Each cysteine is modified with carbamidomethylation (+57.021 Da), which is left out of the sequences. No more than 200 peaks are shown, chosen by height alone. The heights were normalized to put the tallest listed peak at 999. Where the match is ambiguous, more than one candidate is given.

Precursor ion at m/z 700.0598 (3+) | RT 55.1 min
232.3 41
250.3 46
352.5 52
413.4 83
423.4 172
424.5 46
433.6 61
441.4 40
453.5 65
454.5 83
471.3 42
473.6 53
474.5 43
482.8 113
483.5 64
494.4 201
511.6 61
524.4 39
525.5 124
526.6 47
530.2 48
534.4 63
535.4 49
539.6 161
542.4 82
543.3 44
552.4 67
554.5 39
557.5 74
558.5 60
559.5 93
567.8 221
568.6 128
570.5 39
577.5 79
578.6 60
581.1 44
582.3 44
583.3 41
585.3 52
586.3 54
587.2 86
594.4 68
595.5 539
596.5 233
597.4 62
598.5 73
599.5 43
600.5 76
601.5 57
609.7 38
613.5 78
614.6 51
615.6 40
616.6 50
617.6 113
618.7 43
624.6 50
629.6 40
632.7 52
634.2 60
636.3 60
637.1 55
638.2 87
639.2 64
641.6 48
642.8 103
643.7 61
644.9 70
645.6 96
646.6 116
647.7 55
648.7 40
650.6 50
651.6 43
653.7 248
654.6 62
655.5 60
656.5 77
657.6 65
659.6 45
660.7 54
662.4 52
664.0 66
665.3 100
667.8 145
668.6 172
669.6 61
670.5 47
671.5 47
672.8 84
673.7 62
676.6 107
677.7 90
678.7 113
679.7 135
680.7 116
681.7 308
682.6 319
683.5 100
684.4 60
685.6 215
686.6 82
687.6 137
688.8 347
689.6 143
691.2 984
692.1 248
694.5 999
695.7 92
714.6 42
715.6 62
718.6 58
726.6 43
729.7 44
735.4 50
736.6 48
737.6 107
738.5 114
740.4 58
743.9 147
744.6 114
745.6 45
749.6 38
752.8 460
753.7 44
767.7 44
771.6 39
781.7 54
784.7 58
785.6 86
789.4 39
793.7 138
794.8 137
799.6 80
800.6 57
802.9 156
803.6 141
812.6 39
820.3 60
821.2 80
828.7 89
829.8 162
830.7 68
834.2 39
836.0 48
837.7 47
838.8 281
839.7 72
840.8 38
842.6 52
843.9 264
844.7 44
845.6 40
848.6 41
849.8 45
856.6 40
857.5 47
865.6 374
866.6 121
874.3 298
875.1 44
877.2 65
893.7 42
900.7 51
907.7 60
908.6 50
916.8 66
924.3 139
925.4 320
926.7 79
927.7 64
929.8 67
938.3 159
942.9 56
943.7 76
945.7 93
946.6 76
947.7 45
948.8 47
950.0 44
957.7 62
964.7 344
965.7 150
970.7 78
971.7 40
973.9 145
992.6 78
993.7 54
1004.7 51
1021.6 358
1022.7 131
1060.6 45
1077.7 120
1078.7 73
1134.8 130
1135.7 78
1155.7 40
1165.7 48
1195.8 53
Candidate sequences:
- DK[Label:13C(6)]YPNLQVIGGNVVTAAQAK[Label:13C(6)] 99%
Modified residues: a heavy SILAC label on K2 and a heavy SILAC label on K20; Elemental formula: C80[13C]12H152N26O29; Theoretical neutral mass: 2097.1621 Da; Mass error: -2.2 ppm; Intensity explained: 36%; Cleavages seen: 14 of 19; Taxon: Homo sapiens; Observed mass: 2097.158 Da
Annotation:
250.3 → b2
413.4 → b3
423.4 → y4
424.5 → y4 isotope
454.5 → y9²⁺
482.8 → y10²⁺ or b8²⁺
494.4 → y5
539.6 → b9²⁺
567.8 → y12²⁺ or b10²⁺
595.5 → y6
617.6 → y13²⁺
653.7 → b12²⁺
676.6 → y7-H2O
681.7 → y14²⁺
694.5 → y7
695.7 → y7 isotope
737.6 → b6
752.8 → b14²⁺
793.7 → y8
838.8 → b16²⁺
843.9 → y17²⁺
865.6 → b7
866.6 → b7 isotope
874.3 → b17²⁺
907.7 → y9
925.4 → y18²⁺
938.3 → b18²⁺
964.7 → y10 or b8
973.9 → b19²⁺
1021.6 → y11
1022.7 → y11 isotope
1077.7 → b9
1078.7 → b9 isotope
1134.8 → y12 or b10

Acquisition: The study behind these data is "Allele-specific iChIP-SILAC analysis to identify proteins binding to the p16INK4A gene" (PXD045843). Organism of origin: Homo sapiens. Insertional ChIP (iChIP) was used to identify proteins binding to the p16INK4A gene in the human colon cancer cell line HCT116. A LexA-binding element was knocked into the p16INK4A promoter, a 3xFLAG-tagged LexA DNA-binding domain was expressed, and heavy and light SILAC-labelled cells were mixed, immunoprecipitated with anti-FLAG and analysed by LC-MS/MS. Digestion: trypsin. Note that the data were acquired on LTQ Orbitrap Velos with CID fragmentation. MS2 resolution: low (0.5 m/z tolerance).